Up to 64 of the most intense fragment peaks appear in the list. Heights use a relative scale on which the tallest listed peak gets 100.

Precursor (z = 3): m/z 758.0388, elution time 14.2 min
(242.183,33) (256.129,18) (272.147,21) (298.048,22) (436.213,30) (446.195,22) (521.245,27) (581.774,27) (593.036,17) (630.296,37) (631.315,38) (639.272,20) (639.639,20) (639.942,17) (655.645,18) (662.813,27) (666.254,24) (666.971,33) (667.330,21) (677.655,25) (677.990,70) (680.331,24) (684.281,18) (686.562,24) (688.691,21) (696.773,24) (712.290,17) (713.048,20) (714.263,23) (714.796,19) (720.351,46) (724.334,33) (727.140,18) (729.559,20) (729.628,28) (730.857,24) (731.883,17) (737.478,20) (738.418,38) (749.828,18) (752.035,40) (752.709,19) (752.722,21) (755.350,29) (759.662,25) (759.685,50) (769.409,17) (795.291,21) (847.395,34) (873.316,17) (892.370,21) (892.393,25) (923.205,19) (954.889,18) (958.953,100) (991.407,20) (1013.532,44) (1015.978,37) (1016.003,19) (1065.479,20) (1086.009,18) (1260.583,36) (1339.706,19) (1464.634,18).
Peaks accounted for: {"446.195": "y7^2", "581.774": "y10^2", "630.296": "y11^2", "958.953": "y17^2", "639.639": "y17^3", "1015.978": "y18^2", "677.655": "y18^3", "720.351": "y19^3", "242.183": "b2", "1013.532": "b9", "752.035": "precursor-18^3"}
Candidates, best first:
- LKNPQEGFVPLGTPHQHGC[+57.0215]R - 0.60

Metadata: The proteins underwent trypsin digestion. Analysis was carried out on timsTOF Pro.